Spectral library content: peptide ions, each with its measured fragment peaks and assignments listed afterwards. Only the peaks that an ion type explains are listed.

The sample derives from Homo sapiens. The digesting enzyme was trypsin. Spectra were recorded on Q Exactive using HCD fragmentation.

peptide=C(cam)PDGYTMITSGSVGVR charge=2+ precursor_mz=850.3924
133.0426|19 (a1)
136.0755|17 (immonium Y)
175.1188|17 (y1)
213.0885|6 (internal PD)
230.0953|10 (a2)
258.0905|9 (b2)
270.1067|8 (internal PDG)
314.1834|4 (y3-NH3)
331.2073|10 (y3)
355.1065|7 (b3-H2O)
373.1172|31 (b3)
412.1279|4 (b4-H2O)
430.1401|29 (b4)
433.1710|9 (internal PDGY)
517.3075|5 (y5)
565.2088|36 (a5)
574.3300|13 (y6)
593.2009|16 (b5)
661.3662|32 (y7)
676.2437|10 (b6-H2O)
694.2455|6 (b6)
762.4107|84 (y8)
807.2812|7 (b7-H2O)
825.2927|8 (b7)
841.3927|10 (precursor-H2O²⁺)
875.4951|60 (y9)
920.3676|5 (b8-H2O)
938.3713|5 (b8)
1006.5320|61 (y10)
1107.5820|100 (y11)
1270.6552|24 (y12)
1327.6697|31 (y13)
1442.7032|22 (y14)
How sure: 0.99

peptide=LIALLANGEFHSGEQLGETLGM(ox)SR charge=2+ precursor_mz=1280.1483
175.1187|13 (y1)
185.1275|8 (internal IA)
199.1815|22 (a2)
227.1747|43 (b2)
245.1234|5 (y2-NH3)
262.1501|12 (y2)
298.2120|100 (b3)
369.2488|21 (internal ALLA)
383.3013|23 (a4)
402.2066|13 (y4-CH4SO)
411.2958|56 (b4)
466.2084|16 (y4)
496.3831|6 (a5)
524.3793|14 (b5)
595.4166|10 (b6)
616.3425|7 (y6-CH4SO)
680.3322|17 (y6)
802.4019|17 (y8-CH4SO)
866.4012|23 (y8)
895.5256|8 (b9)
915.4865|8 (y9-CH4SO)
979.4774|11 (y9)
1043.5469|8 (y10-CH4SO)
1107.5455|8 (y10)
1179.6406|14 (b11)
1229.6055|17 (y12-CH4SO)
1266.7006|7 (b12)
1293.6196|17 (y12)
1316.6376|28 (y13-CH4SO)
1323.7190|6 (b13)
1380.6427|28 (y13)
1452.7538|9 (b14)
1453.7054|26 (y14-CH4SO)
1517.7036|23 (y14)
1580.8138|7 (b15)
1600.7651|12 (y15-CH4SO)
1664.7649|16 (y15)
1693.8760|7 (b16)
1786.8237|14 (y17-CH4SO)
1850.8451|7 (y17)
1879.9446|6 (b18)
1900.8838|13 (y18-CH4SO)
1971.9049|16 (y19-CH4SO)
2035.8873|10 (y19)
How sure: 0.99

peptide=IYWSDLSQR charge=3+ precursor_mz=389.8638
112.0871|9 (immonium R-NH3)
136.0753|88 (immonium Y)
157.1073|6 (y1-H2O)
158.0924|10 (y1-NH3)
159.0910|100 (immonium W)
175.1183|95 (y1)
201.1239|4 (internal LS)
216.0975|25 (internal SQ)
249.1588|53 (a2)
274.1172|5 (internal WS)
277.1560|24 (b2)
286.1505|24 (y2-NH3)
303.1762|41 (y2)
322.1555|15 (internal YW-CO)
350.1503|12 (internal YW)
372.1996|7 (y3-H2O)
373.1834|18 (y3-NH3)
503.2930|24 (y4)
618.3157|8 (y5)
665.2943|6 (b5)
687.3450|10 (y6-H2O)
705.3492|12 (y6)
How sure: 0.99